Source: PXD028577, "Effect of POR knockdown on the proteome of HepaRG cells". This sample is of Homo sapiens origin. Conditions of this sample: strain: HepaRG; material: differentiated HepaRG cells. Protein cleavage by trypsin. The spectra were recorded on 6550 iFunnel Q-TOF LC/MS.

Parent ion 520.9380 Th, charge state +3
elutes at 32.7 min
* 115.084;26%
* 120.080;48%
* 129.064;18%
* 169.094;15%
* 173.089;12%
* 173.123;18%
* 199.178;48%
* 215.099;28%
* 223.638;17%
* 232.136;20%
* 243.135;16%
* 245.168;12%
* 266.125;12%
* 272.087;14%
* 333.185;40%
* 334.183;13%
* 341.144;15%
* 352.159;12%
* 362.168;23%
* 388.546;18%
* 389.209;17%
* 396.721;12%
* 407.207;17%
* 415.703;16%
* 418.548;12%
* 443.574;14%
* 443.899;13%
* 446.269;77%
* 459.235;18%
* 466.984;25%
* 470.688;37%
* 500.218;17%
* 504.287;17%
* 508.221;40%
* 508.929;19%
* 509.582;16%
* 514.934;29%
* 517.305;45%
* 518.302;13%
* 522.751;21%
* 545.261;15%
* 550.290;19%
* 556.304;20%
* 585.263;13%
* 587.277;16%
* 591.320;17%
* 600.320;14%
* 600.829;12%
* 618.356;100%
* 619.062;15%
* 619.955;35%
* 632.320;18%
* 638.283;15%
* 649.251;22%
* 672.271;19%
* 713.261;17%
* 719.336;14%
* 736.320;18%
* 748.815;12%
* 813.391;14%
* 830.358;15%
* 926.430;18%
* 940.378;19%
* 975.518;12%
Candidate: VDFPQDQLTALTGR (firm)
Modifications: none
Formula: C68H109N19O23
Monoisotopic mass: 1559.7944 Da
Error: -1.4 ppm
Fragment assignments: 618.356: y(6) | 446.269: y(4) | 120.080: Imm-F | 517.305: y(5) | 333.185: y(3) | 514.934: parent-18^3+ | 215.099: b(2) | 362.168: b(3) | 232.136: y(2) | 926.430: b(8)-17 | 223.638: y(4)^2+ | 591.320: y(11)-18^2+ | 587.277: b(5) | 830.358: b(7) | 341.144: internal PQD | 600.320: y(11)^2+